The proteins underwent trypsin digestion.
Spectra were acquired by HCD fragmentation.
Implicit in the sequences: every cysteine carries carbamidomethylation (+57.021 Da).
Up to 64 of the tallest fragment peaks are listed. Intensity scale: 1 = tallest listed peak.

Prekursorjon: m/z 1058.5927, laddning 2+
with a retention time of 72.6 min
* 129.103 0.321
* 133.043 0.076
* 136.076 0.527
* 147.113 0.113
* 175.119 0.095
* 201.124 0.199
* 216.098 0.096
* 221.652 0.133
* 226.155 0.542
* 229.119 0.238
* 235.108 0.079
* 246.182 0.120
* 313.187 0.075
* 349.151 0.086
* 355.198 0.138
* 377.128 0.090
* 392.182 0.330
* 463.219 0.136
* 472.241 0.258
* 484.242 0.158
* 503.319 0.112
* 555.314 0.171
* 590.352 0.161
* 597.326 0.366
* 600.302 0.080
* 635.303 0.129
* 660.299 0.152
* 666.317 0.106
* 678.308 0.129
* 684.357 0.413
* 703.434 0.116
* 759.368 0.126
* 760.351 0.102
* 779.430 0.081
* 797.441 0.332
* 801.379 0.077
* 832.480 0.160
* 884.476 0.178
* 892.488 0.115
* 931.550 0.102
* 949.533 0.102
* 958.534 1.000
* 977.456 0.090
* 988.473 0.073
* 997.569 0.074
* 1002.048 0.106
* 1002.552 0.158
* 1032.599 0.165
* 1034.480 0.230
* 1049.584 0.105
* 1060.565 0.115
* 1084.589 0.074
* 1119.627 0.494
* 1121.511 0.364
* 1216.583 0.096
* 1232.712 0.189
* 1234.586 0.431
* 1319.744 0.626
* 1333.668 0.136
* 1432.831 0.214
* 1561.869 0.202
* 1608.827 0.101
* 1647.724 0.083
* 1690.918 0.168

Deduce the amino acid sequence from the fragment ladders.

Precursor (2+) at m/z 1058.5927: neutral mass 2115.171 Da.

Starting from water plus a proton (19.018), the y series reads from the C-terminus:
y1 147.113: +128.095 = K
y2 246.182: +99.069 = V
y? 503.319: +257.137 = tentatively E + K, or R + T, order unknown
y? 590.352: +87.033 = S
y? 703.434: +113.082 = L/I
y? 832.480: +129.046 = E
y? 931.550: +99.070 = V
y? 1032.599: +101.049 = T
y? 1119.627: +87.028 = S
y? 1232.712: +113.085 = L/I
y? 1319.744: +87.032 = S
y? 1432.831: +113.087 = L/I
y? 1561.869: +129.038 = E
y? 1690.918: +129.049 = E
Last y ion to MH+: 425.26 = an unassigned stretch

b series from the N-terminal end, starting value H+ (1.007):
b2 201.124: +200.117 = tentatively L/I + S, or T + V, order unknown
b? 555.314: +354.190 = an unassigned stretch
b? 684.357: +129.043 = E
b? 797.441: +113.084 = L/I
b? 884.476: +87.035 = S
b? 1084.589: +200.113 = tentatively L/I + S, or T + V, order unknown

b 201.124 plus y 1690.918 differs from the neutral mass plus two protons by 225.14 = tentatively K + P, order unknown

From these steps alone: [200.117 Da][225.14 Da]EELSLSTVELS[257.137 Da]VK. Any L could be I.

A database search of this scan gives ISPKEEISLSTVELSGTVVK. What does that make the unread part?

IS weighs 200.116, for the gap of 200.117.
PK weighs 225.148, for the gap of 225.14.
GTV weighs 257.138, for the gap of 257.137.
Whole peptide: calculated 2115.167 Da, measured 2115.171.

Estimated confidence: 99%
Matched peaks: y1-H2O+ 129.10, y1+ 147.11, b2+ 201.12, int PK 226.16, int VE 229.12, y2+ 246.18, int SPK 313.19, int PKE 355.20, int PKEE 484.24, y5+ 503.32, b5+ 555.31, y6+ 590.35, int PKEEI 597.33, b6+ 684.36, y7+ 703.43, b7-H2O+ 779.43, b7+ 797.44, y8+ 832.48, b8+ 884.48, y9+ 931.55, y18-H2O++ 949.53, y18++ 958.53, y19++ 1002.05, y19++ 13C 1002.55, y10+ 1032.60, p-H2O++ 1049.58, b10+ 1084.59, y11+ 1119.63, y12+ 1232.71, y13+ 1319.74, y14+ 1432.83, y15+ 1561.87, y16+ 1690.92